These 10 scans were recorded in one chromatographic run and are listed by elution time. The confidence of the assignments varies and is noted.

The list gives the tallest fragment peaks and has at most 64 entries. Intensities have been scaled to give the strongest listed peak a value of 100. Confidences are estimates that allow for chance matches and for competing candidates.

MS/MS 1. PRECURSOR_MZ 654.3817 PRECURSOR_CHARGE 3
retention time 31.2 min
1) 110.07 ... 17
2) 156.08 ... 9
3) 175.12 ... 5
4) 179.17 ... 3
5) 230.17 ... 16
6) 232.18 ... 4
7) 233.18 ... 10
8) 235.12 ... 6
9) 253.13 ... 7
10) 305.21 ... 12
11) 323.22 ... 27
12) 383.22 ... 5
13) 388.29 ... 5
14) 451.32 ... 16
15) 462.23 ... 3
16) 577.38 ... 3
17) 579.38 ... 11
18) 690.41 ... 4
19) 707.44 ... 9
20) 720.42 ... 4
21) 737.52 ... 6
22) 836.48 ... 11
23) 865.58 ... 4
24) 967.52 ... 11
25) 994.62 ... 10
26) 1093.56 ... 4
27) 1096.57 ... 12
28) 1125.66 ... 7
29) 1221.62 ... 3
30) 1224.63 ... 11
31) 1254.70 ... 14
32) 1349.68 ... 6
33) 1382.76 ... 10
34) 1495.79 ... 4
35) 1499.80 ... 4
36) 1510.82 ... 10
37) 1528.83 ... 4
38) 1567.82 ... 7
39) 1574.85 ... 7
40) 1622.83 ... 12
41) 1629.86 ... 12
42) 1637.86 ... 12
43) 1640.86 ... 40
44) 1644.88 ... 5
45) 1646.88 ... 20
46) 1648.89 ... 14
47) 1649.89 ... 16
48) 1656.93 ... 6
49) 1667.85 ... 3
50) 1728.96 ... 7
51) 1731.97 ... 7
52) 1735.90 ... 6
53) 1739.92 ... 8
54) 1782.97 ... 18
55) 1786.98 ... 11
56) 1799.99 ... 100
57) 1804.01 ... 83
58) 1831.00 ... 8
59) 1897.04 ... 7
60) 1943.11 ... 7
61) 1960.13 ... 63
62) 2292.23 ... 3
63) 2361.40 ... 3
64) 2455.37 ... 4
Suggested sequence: (+304.21)-K(+304.21)QEMEQQK(+304.21)
Conf.: 99%
Peak identities: 451.32 = y1 | 1254.70 = b5 | 1096.57 = y6 | 305.21 = cleaved tag | 1224.63 = y7 | 579.38 = y2 | 967.52 = y5 | 836.48 = y4 | 994.62 = b3 | 1510.82 = b7 | 1382.76 = b6 | 707.44 = y3 | 1125.66 = b4 | 737.52 = b1 | 690.41 = y3-NH3 | 865.58 = b2

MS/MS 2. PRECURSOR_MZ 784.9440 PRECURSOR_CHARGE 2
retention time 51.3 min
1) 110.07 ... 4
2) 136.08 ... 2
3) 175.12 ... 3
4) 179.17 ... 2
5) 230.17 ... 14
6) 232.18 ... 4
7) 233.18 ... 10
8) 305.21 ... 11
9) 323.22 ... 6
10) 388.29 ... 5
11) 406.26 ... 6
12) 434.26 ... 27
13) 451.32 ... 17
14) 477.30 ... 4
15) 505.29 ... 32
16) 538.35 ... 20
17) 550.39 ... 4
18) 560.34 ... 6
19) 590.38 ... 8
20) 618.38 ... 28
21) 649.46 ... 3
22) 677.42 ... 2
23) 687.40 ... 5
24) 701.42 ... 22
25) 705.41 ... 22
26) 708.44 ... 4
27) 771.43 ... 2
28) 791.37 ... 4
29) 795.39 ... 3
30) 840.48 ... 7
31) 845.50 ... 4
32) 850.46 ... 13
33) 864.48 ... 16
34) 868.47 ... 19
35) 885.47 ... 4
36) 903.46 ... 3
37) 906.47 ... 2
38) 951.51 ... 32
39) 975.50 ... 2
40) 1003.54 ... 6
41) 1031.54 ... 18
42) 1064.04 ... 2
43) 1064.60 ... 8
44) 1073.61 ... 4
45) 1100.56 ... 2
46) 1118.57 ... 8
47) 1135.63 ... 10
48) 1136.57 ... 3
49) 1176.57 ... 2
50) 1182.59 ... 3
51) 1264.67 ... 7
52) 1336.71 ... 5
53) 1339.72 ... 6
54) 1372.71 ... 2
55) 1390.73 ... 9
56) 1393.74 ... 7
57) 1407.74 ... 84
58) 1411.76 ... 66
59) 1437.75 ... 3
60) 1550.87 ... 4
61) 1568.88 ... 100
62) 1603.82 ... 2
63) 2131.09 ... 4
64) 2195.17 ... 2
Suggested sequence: (+304.21)-EAISYYSK(+304.21)
Conf.: 99%
Peak identities: 1568.88 = prec | 951.51 = y5 | 505.29 = b2 | 618.38 = b3 | 434.26 = b1 | 705.41 = b4 | 701.42 = y3 | 538.35 = y2 | 868.47 = b5 | 1031.54 = b6 | 451.32 = y1 | 864.48 = y4 | 850.46 = b5-H2O | 305.21 = cleaved tag | 1135.63 = y7 | 1064.60 = y6 | 1118.57 = b7 | 590.38 = a3 | 840.48 = a5 | 406.26 = a1 | 1003.54 = a6 | 687.40 = b4-H2O | 477.30 = a2 | 1100.56 = b7-H2O | 136.08 = imm. Y | 677.42 = a4

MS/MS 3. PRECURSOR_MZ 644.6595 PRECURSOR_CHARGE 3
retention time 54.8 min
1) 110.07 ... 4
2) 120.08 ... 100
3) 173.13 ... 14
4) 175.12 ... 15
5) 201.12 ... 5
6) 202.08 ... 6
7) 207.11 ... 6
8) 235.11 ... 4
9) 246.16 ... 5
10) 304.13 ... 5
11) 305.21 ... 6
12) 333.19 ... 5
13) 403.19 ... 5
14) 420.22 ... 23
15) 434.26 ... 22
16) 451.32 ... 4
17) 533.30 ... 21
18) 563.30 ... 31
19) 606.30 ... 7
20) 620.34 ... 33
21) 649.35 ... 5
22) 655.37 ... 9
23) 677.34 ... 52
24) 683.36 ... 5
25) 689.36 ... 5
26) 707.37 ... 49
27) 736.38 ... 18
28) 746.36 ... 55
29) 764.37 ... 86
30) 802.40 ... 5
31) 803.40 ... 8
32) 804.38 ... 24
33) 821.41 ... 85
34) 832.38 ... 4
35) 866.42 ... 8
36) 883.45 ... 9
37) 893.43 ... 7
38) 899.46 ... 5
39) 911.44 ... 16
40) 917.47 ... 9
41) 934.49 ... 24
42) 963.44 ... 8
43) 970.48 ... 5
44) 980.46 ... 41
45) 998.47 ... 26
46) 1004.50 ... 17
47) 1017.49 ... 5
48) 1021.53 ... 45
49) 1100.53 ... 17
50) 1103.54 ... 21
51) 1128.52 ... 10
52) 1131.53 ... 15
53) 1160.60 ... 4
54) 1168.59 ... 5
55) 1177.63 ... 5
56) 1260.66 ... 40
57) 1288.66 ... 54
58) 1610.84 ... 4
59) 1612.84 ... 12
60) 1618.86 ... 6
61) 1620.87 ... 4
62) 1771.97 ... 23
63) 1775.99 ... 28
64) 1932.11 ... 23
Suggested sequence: (+304.21)-EENSFSLNSSISSAR
Conf.: 99%
Peak identities: 120.08 = imm. F | 764.37 = b4 | 821.41 = y8 | 746.36 = b4-H2O | 677.34 = b3 | 707.37 = y7 | 1021.53 = y10 | 980.46 = b6-H2O | 620.34 = y6 | 563.30 = b2 | 998.47 = b6 | 934.49 = y9 | 804.38 = y8-NH3 | 420.22 = y4 | 434.26 = b1 | 533.30 = y5 | 736.38 = a4 | 1004.50 = y10-NH3 | 911.44 = b5 | 175.12 = y1 | 173.13 = internal-SL-CO | 883.45 = a5 | 917.47 = y9-NH3 | 803.40 = y8-H2O | 893.43 = b5-H2O | 202.08 = internal-NS | 207.11 = internal-SF-CO | 305.21 = cleaved tag | 201.12 = internal-SL | 689.36 = y7-H2O | 246.16 = y2 | 333.19 = y3 | 649.35 = a3 | 1168.59 = y11 | 970.48 = a6 | 403.19 = y4-NH3 | 235.11 = internal-SF

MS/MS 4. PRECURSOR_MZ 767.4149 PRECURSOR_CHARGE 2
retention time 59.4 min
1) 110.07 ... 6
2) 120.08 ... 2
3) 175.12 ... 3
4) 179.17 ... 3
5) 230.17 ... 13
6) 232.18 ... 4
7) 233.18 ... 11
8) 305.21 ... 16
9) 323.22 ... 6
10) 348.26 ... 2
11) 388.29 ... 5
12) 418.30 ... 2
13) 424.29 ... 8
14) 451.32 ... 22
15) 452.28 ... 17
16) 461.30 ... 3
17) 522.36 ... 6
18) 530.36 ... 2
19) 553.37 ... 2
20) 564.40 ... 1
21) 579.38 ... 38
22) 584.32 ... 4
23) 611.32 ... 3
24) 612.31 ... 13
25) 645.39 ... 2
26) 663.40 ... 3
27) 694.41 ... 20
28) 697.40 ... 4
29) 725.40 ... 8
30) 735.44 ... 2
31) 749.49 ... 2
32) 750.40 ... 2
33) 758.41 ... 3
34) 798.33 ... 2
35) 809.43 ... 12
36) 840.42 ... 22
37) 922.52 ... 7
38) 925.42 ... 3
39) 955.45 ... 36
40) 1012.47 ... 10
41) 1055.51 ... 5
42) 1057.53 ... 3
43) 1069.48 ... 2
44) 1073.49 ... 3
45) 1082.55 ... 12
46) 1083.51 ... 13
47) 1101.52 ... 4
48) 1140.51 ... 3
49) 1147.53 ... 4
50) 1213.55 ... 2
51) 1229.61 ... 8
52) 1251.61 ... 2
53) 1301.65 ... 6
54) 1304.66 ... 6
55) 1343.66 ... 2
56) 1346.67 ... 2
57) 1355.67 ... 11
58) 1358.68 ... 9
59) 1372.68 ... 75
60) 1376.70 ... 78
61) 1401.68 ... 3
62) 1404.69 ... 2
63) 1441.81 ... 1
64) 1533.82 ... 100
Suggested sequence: (+304.21)-FDAAMNEK(+304.21)
Conf.: 70%
Runners-up: something else (confidence 30%)
Peak identities: 1533.82 = prec | 451.32 = y1 | 840.42 = b5 | 694.41 = y3 | 452.28 = b1 | 305.21 = cleaved tag | 1083.51 = b7 | 1082.55 = y7 | 424.29 = a1 | 1055.51 = a7 | 758.41 = prec-H2O²⁺ | 120.08 = imm. F

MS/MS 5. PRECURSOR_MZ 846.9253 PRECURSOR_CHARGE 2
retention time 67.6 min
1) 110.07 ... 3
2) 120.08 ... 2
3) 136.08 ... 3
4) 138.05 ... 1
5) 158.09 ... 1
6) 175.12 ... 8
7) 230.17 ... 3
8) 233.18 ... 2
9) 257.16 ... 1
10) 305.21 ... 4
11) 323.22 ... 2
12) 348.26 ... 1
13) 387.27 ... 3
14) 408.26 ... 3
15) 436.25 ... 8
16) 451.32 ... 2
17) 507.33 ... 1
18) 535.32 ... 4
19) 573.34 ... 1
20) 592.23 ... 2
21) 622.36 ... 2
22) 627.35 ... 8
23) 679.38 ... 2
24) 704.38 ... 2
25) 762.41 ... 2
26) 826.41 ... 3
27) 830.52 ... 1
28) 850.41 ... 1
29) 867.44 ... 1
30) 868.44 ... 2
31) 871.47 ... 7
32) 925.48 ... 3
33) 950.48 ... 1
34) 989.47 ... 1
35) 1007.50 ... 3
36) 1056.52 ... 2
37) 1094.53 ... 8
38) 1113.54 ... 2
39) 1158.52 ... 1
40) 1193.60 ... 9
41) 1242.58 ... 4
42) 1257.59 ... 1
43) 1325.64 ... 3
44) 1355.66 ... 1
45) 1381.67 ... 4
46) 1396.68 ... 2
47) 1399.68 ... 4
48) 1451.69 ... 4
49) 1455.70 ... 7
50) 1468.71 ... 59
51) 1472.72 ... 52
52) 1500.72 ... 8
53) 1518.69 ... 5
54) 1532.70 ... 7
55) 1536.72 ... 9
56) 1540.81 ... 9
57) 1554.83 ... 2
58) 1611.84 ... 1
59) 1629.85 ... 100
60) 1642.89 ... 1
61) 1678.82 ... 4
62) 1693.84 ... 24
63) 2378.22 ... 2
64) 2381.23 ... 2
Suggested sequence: (+304.21)-MVSGM(+15.99)YMGELVR
Conf.: 90%
Peak identities: 1193.60 = y11-CH4SO | 436.25 = b1 | 1094.53 = y10-CH4SO | 175.12 = y1 | 1500.72 = b11-H2O | 535.32 = b2 | 1242.58 = b9-CH4SO | 305.21 = cleaved tag | 826.41 = b5 | 1007.50 = y9-CH4SO | 387.27 = y3 | 136.08 = imm. Y | 925.48 = b6-CH4SO | 408.26 = a1 | 622.36 = b3 | 679.38 = b4 | 762.41 = b5-CH4SO | 1113.54 = b8-CH4SO | 1056.52 = b7-CH4SO | 704.38 = y6 | 507.33 = a2 | 257.16 = y2-NH3 | 1158.52 = y10 | 850.41 = y7-NH3 | 867.44 = y7 | 1257.59 = y11 | 1355.66 = b10-CH4SO | 989.47 = b6 | 573.34 = y5 | 158.09 = y1-NH3 | 950.48 = y8-CH4SO

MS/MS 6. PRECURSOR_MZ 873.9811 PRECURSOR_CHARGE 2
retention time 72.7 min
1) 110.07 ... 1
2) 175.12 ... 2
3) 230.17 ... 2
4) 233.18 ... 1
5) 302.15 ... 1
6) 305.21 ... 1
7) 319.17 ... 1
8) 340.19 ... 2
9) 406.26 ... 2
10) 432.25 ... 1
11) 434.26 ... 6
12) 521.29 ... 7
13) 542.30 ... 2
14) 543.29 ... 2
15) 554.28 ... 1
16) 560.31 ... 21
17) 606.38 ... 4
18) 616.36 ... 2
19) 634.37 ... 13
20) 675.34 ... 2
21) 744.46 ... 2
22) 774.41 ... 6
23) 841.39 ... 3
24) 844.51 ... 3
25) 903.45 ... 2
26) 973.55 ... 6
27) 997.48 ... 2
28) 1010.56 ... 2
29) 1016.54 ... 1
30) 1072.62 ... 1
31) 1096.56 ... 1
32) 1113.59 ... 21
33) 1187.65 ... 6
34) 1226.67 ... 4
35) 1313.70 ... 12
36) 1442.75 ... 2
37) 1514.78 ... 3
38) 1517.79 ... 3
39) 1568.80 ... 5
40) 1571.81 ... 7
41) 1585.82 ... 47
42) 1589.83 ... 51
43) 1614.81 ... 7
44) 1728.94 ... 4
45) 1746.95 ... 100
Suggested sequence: (+304.21)-ESLPIEVDQLSGR
Conf.: 99%
Peak identities: 1746.95 = prec | 1113.59 = y10 | 560.31 = y5 | 634.37 = b3 | 1313.70 = y12 | 521.29 = b2 | 434.26 = b1 | 1187.65 = b8 | 774.41 = y7 | 973.55 = b6 | 606.38 = a3 | 1226.67 = y11 | 844.51 = b5 | 903.45 = y8 | 175.12 = y1 | 675.34 = y6 | 406.26 = a1 | 543.29 = y5-NH3 | 616.36 = b3-H2O | 542.30 = y5-H2O | 340.19 = internal-PIE | 1072.62 = b7 | 1096.56 = y10-NH3 | 554.28 = internal-PIEVD | 305.21 = cleaved tag | 1016.54 = y9 | 432.25 = y4 | 302.15 = y3-NH3 | 319.17 = y3

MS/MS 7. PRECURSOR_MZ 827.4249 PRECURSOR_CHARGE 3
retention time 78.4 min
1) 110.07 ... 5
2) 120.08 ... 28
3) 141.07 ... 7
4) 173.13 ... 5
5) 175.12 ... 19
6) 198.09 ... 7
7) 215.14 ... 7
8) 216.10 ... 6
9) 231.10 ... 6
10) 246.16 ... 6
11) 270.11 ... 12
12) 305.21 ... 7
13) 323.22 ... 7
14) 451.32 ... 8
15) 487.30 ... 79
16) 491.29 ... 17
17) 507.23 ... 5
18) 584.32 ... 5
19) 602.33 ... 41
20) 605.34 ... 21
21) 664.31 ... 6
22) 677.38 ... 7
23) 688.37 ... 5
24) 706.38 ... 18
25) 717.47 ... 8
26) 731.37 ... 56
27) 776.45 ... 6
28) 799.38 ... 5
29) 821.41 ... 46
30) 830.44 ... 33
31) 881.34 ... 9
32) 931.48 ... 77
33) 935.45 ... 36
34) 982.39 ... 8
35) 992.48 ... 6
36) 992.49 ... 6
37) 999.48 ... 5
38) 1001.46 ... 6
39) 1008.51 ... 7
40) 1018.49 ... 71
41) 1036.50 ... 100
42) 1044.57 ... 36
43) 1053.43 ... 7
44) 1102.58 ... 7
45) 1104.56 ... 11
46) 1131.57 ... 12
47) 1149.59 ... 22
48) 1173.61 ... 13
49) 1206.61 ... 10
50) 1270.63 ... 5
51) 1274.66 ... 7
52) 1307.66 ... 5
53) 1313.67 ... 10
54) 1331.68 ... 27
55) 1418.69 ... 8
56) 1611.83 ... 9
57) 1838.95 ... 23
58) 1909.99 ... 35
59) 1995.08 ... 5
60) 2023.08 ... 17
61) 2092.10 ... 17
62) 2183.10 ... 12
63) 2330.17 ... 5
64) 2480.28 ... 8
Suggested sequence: (+304.21)-WNTDNTLGTEITVEDQLAR
Conf.: 99%
Peak identities: 1036.50 = b6 | 487.30 = y4 | 931.48 = y8 | 1018.49 = b6-H2O | 731.37 = y6 | 821.41 = b4 | 602.33 = y5 | 935.45 = b5 | 1044.57 = y9 | 830.44 = y7 | 1331.68 = y12 | 1149.59 = b7 | 605.34 = b2 | 175.12 = y1 | 706.38 = b3 | 491.29 = b1 | 1173.61 = y10 | 1131.57 = b7-H2O | 1206.61 = b8 | 1313.67 = y12-H2O | 1418.69 = b10-H2O | 1008.51 = a6 | 215.14 = internal-TL | 1274.66 = y11 | 198.09 = internal-NT-H2O | 305.21 = cleaved tag | 216.10 = internal-NT | 231.10 = internal-TE | 246.16 = y2 | 1307.66 = b9 | 688.37 = b3-H2O | 584.32 = y5-H2O

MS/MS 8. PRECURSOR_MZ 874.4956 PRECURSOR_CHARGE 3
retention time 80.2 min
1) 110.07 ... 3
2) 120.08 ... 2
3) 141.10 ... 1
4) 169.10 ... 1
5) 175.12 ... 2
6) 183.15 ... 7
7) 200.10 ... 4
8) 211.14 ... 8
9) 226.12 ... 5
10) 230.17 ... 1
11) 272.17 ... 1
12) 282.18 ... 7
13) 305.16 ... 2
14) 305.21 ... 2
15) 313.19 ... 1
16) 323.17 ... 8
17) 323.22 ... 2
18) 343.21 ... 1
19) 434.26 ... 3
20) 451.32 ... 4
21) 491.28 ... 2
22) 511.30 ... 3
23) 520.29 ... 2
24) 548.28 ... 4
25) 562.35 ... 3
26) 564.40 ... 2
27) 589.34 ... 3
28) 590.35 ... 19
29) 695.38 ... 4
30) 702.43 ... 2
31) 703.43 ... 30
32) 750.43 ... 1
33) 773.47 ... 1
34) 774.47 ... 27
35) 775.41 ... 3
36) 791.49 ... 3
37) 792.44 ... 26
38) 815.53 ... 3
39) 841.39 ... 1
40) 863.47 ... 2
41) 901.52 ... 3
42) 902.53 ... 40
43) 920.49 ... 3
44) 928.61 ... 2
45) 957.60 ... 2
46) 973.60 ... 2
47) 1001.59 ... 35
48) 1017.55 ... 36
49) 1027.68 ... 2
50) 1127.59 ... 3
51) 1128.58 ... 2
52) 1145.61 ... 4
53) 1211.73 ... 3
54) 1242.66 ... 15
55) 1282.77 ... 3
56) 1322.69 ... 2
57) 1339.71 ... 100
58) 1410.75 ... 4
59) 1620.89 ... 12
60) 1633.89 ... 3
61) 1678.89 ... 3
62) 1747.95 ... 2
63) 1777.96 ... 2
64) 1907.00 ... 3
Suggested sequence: (+304.21)-EGVLAQVPLAPPQPGAPPSPAPAR
Conf.: 99%
Peak identities: 1339.71 = y14 | 902.53 = b6 | 1017.55 = y11 | 1001.59 = b7 | 703.43 = b4 | 774.47 = b5 | 792.44 = y8 | 590.35 = b3 | 1242.66 = y13 | 1620.89 = y17 | 211.14 = internal-PL | 323.17 = internal-PPQ | 183.15 = internal-PL-CO | 282.18 = internal-PLA | 226.12 = internal-PQ | 200.10 = internal-AQ | 695.38 = y7 | 1145.61 = y12 | 548.28 = internal-PPQPGA | 1410.75 = y15 | 1211.73 = b9 | 1282.77 = b10 | 775.41 = y8-NH3 | 511.30 = y5 | 1127.59 = y12-H2O | 434.26 = b1 | 920.49 = y10 | 562.35 = a3 | 491.28 = b2 | 973.60 = a7 | 1322.69 = y14-NH3 | 175.12 = y1 | 1128.58 = y12-NH3 | 863.47 = y9 | 305.21 = cleaved tag | 141.10 = internal-AP-CO | 313.19 = internal-LAQ | 169.10 = internal-AP | 343.21 = y3

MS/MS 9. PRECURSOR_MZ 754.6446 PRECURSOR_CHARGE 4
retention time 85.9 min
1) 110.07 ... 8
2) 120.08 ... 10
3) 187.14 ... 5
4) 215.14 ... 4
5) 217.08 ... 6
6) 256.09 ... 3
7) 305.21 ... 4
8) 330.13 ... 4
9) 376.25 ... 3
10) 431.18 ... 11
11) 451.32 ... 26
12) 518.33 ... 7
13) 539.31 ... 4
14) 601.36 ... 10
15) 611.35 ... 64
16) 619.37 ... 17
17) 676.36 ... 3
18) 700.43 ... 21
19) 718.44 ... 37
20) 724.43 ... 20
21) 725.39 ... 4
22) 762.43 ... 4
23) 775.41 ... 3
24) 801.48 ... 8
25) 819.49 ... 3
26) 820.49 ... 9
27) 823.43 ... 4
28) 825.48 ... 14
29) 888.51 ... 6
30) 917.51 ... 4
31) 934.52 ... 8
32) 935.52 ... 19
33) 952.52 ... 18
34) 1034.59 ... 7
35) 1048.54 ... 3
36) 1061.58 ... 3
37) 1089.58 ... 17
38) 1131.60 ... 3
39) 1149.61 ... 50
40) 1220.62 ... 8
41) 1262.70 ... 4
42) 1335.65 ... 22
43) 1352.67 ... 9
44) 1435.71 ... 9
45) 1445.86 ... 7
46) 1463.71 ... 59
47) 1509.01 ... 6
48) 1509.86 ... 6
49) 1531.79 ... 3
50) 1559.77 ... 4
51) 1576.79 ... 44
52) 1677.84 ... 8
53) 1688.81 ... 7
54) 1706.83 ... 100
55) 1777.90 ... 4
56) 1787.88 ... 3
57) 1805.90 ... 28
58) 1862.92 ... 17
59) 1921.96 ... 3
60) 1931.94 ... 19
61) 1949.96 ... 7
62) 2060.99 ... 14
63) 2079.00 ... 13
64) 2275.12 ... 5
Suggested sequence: (+304.21)-AYWQVHMDQLEVGSELTLC(+57.02)K(+304.21)
Conf.: 99%
Peak identities: 611.35 = y2 | 1463.71 = b9 | 1576.79 = b10 | 451.32 = y1 | 1335.65 = b8 | 724.43 = y3 | 952.52 = b5 | 1089.58 = b6 | 825.48 = y4 | 2060.99 = b15-NH3 | 1435.71 = a9 | 1220.62 = b7 | 934.52 = b5-H2O | 110.07 = imm. H | 1688.81 = b11-NH3 | 217.08 = internal-SE | 187.14 = internal-LT-CO | 2275.12 = b17-NH3 | 539.31 = b2 | 725.39 = b3 | 305.21 = cleaved tag | 215.14 = internal-LT | 1559.77 = b10-NH3 | 1061.58 = a6 | 1787.88 = b12-NH3 | 376.25 = b1

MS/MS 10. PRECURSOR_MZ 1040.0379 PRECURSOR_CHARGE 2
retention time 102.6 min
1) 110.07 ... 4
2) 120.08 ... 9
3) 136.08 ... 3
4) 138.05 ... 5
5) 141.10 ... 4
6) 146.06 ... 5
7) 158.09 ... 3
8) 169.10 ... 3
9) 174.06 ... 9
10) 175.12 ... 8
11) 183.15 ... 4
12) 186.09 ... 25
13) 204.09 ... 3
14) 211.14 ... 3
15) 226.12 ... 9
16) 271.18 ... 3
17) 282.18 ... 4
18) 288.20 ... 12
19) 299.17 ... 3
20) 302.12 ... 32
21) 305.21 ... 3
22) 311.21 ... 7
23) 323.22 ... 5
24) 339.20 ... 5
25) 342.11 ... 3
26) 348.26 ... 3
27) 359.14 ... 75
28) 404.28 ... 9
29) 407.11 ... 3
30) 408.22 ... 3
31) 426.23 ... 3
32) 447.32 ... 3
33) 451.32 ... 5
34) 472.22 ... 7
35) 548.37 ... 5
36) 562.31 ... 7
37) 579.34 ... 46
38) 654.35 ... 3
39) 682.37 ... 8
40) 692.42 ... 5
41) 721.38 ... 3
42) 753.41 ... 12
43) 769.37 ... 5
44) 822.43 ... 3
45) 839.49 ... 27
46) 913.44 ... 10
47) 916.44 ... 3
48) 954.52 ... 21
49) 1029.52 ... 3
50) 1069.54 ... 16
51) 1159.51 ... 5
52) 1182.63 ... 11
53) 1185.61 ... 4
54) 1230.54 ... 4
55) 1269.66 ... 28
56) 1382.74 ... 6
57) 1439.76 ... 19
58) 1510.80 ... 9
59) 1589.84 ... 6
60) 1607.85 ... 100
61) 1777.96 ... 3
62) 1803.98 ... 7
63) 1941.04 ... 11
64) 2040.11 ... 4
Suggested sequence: (+42.01)-MQGLPAGLSLDDFIPGHLR
Conf.: 99%
Peak identities: 1607.85 = y15 | 359.14 = b3 | 579.34 = y5 | 302.12 = b2 | 1269.66 = y11 | 839.49 = y7 | 186.09 = internal-QG | 954.52 = y8 | 1439.76 = y13 | 1069.54 = y9 | 288.20 = y2 | 1182.63 = y10 | 174.06 = b1 | 1510.80 = y14 | 120.08 = imm. F | 226.12 = internal-PAG | 175.12 = y1 | 562.31 = y5-NH3 | 472.22 = b4 | 1589.84 = y15-H2O | 1382.74 = y12 | 339.20 = internal-GLPA | 692.42 = y6 | 146.06 = a1 | 183.15 = internal-LP-CO | 110.07 = imm. H | 141.10 = internal-PA-CO | 282.18 = internal-LPA | 169.10 = internal-PA | 211.14 = internal-LP | 158.09 = y1-NH3 | 299.17 = internal-QGL | 271.18 = y2-NH3 | 1777.96 = y17 | 342.11 = b3-NH3 | 426.23 = internal-PAGLS

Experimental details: The sample material stems from Rattus norvegicus. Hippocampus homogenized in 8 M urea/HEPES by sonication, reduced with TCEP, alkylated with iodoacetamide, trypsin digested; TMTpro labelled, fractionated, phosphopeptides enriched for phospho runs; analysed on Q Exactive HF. Recorded for this sample: material: hippocampus; time: aged (70 weeks old at start); tmt mix: ethanol gavage and water gavage rats; fraction: 17. Digestion was done with trypsin. Spectra from Q Exactive HF.